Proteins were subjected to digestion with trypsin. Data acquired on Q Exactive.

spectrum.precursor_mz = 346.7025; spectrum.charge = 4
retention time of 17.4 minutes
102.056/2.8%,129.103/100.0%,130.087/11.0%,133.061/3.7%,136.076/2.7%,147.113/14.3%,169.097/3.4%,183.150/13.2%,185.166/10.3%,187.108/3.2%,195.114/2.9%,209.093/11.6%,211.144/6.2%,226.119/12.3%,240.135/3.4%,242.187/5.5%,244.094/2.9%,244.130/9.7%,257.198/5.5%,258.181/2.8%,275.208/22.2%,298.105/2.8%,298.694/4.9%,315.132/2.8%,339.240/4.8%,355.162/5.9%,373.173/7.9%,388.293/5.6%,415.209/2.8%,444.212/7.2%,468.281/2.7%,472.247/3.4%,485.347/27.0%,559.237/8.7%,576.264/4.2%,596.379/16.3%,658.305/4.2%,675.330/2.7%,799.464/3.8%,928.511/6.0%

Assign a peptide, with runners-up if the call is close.
IVDKEADQPIKK [0.99]

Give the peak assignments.
102.056 Imm-E; 129.103 y1-H2O; 130.087 y1-NH3; 147.113 y1; 185.166 a2; 257.198 y2-H2O; 258.181 y2-NH3; 275.208 y2; 298.694 y5-NH3++; 315.132 internal ADQ; 339.240 internal PIK; 355.162 internal DKE-H2O; 373.173 internal DKE; 388.293 y3; 444.212 internal DKEA; 485.347 y4; 596.379 y5-NH3; 799.464 y7; 928.511 y8

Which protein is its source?
PrrA (A0A191VM84, Treponema phagedenis), residues 203 to 214; number of other genes with the same peptide: 7.

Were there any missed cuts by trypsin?
The missed-cleavage count is 2, with no cut after K4 and K11.